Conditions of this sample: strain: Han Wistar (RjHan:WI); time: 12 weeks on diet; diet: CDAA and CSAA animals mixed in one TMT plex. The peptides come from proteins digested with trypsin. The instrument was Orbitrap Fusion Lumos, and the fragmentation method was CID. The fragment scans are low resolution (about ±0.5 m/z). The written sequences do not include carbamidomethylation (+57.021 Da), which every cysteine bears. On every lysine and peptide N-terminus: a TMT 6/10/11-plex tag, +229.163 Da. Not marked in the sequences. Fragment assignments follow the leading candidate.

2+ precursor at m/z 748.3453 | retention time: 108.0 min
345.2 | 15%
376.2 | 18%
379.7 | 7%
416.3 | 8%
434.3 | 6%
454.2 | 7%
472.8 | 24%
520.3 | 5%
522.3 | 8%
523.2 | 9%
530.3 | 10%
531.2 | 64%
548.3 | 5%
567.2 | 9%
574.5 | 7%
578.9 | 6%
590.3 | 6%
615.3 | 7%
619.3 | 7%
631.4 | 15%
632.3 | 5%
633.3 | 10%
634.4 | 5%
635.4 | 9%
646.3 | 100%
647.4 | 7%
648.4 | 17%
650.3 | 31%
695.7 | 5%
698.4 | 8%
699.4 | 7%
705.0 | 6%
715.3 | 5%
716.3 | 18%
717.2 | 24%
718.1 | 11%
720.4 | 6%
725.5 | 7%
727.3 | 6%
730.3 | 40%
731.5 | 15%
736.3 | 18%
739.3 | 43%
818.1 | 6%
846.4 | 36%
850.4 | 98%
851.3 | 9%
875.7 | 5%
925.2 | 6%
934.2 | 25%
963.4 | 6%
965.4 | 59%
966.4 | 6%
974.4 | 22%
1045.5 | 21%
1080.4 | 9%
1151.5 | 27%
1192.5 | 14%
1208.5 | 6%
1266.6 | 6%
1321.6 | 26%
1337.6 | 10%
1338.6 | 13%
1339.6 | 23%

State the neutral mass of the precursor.
Applying (m/z − 1.00728) × 2 yields 1494.676 Da.

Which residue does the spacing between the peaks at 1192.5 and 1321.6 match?
The difference is 129.1, which corresponds to glutamate (E), residue mass 129.0.

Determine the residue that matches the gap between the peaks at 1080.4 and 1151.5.
Observed 71.1, residue mass 71.0, matched to alanine (A).

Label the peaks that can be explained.
522.3 → y4
650.3 → y5
850.4 → y7
965.4 → y8
1080.4 → y9
1151.5 → y10
345.2 → b1
416.3 → b2
531.2 → b3
646.3 → b4
717.2 → b5
846.4 → b6
974.4 → b7
1045.5 → b8
1192.5 → b9
1321.6 → b10
633.3 → y5-NH3
567.2 → y10-H2O 2+
739.3 → parent-H2O 2+
634.4 → y5-NH3 isotope
647.4 → b4 isotope
718.1 → b5 isotope
851.3 → y7 isotope
966.4 → y8 isotope

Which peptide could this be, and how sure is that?
* DADDAEQAFER | 0.99